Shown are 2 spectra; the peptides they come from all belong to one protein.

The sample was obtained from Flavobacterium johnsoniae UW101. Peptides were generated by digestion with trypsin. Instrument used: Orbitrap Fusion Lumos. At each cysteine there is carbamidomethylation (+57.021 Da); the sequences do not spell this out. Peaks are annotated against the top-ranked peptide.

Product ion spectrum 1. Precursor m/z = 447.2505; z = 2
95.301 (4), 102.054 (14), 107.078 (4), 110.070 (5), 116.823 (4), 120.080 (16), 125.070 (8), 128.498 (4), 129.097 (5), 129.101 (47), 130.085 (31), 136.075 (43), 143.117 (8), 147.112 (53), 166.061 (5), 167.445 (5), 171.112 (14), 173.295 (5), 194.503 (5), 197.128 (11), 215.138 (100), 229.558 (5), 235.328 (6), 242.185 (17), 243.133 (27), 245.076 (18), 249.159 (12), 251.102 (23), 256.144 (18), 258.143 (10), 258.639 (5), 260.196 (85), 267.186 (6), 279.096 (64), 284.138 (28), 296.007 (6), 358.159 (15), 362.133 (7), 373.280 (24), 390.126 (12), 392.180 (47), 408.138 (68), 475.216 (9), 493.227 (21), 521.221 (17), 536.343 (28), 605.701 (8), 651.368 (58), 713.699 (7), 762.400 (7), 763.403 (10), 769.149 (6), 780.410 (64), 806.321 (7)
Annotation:
102.054	E immonium
129.101	y1-H2O
130.085	y1-NH3
136.075	Y immonium
147.112	y1
215.138	a2
242.185	y2-H2O
243.133	b2
245.076	int(ED)
251.102	int(DY-CO)
260.196	y2
279.096	int(DY)
358.159	b3
373.280	y3
390.126	int(EDY-H2O)
392.180	int(DYI)
408.138	int(EDY)
493.227	a4
521.221	b4
536.343	y4
651.368	y5
762.400	y6-H2O
780.410	y6
Likeliest peptide: LEDYILK, probability 0.99

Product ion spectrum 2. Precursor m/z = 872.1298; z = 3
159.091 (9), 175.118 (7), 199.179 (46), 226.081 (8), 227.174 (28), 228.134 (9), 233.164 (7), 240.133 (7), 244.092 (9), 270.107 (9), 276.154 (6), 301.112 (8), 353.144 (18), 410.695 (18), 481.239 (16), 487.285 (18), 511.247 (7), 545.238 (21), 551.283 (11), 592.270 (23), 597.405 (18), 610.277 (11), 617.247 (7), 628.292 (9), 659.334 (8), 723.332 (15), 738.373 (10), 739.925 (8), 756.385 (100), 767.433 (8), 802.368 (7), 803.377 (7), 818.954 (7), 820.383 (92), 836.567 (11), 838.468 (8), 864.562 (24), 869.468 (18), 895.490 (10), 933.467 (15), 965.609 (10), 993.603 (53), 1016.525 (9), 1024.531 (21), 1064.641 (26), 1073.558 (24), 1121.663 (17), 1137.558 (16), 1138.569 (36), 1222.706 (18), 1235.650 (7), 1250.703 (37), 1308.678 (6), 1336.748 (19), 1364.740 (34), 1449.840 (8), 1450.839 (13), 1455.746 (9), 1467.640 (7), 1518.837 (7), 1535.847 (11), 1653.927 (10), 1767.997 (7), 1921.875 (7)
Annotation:
199.179	a2
226.081	int(EN-H2O)
227.174	b2
228.134	int(NL)
244.092	int(EN)
270.107	int(PGD)
276.154	y2
301.112	int(GEN)
410.695	y7++
487.285	y4-CH4SO
545.238	int(PGDM[Oxidation]K)
551.283	y4
597.405	b5
659.334	y6-CH4SO
723.332	y6
756.385	y7-CH4SO
802.368	y7-H2O
820.383	y7
836.567	a8
864.562	b8
869.468	y8-CH4SO
933.467	y8
965.609	a9
993.603	b9
1064.641	b10
1073.558	y10-CH4SO
1121.663	b11
1137.558	y10
1222.706	a12
1250.703	b12
1336.748	a13
1364.740	b13
Likeliest peptide: IILTRPAVEAGENLGFLPGDM[Oxidation]KEK, probability 0.99

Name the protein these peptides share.
PhoH-like protein (Fjoh_2725, A5FGB6).

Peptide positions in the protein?
IILTRPAVEAGENLGFLPGDMKEK (157-180), LEDYILK (201-207).

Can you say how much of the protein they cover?
31 of the 316 residues, or 10%.